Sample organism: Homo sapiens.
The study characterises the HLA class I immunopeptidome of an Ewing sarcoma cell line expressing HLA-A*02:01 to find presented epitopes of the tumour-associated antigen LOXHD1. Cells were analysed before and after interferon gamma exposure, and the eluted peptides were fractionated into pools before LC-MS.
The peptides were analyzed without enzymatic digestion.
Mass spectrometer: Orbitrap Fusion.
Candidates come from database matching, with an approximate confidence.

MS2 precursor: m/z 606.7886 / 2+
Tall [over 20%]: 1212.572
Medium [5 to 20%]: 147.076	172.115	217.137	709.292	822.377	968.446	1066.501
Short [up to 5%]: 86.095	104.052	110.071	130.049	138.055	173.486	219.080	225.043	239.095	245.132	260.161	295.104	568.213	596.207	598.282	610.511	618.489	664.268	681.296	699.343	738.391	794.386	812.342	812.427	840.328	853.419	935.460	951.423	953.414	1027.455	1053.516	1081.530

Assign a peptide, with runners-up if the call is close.
MLDDNNHLIQ - 99%

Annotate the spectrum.
86.095 imm(L/I) | 104.052 imm(M) | 110.071 imm(H) | 130.049 y1-17 | 147.076 y1 | 217.137 a2 | 245.132 b2 | 260.161 y2 | 738.391 y6 | 812.342 a7 | 840.328 b7 | 853.419 y7 | 951.423 y8-17 | 953.414 b8 | 968.446 y8 | 1066.501 b9 | 1081.530 y9 | 1212.572 parent

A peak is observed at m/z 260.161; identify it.
What appears at m/z 260.161 is y2, namely the last 2 residues (IQ), charge 1+.